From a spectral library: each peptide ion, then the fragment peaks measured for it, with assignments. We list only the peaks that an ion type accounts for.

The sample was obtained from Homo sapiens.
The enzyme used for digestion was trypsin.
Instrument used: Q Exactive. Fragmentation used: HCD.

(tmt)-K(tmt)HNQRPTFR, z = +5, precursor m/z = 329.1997
120.081	21	immonium F
158.093	16	y1-NH3
175.119	62	y1
230.170	100	cleaved tag
242.167	7	b2^3
260.647	10	y4^2
280.180	7	b3^3
294.217	59	b1^2
305.160	7	y2-NH3
322.188	18	y2
362.747	23	b2^2
402.727	11	y6^2
419.768	7	b3^2
423.233	13	y3
451.235	14	y7-NH3^2
459.749	25	y7^2
520.288	43	y4
How sure: 99%

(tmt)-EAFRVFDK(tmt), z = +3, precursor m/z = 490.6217
120.081	59	immonium F
219.113	3	internal AF
230.170	100	cleaved tag
331.217	12	a1
359.212	29	b1
367.213	23	b4^2
376.275	85	y1
402.254	10	a2
430.249	66	b2
473.293	6	y2-H2O
511.802	11	y6-H2O^2
520.809	3	y6^2
547.794	51	b7^2
549.324	13	a3
556.331	18	y7^2
577.317	54	b3
620.361	3	y3-H2O
638.371	57	y3
716.393	56	b4-NH3
737.439	23	y4
815.458	16	b5-NH3
How sure: 98%

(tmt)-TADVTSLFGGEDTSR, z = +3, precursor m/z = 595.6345
120.081	55	immonium F
158.093	11	y1-NH3
173.128	5	internal VT-CO
175.119	20	y1
177.102	3	internal FG-CO
187.071	4	internal AD
201.124	3	internal VT
205.097	5	internal FG
230.170	31	cleaved tag
245.124	5	y2-NH3
262.151	4	y2
303.223	2	a1
331.218	6	b1
346.172	2	y3-NH3
363.199	30	y3
402.255	7	b2
478.227	13	y4
517.282	100	b3
588.357	6	a4
607.268	4	y5
616.351	34	b4
664.290	18	y6
699.386	19	b5-H2O
703.302	5	y7-H2O
704.288	5	y7-NH3
717.399	21	b5
721.312	71	y7
776.433	7	a6
786.420	54	b6-H2O
804.431	32	b6
868.380	37	y8
889.520	2	a7
899.506	7	b7-H2O
917.514	5	b7
981.460	4	y9
1068.495	4	y10
How sure: 99%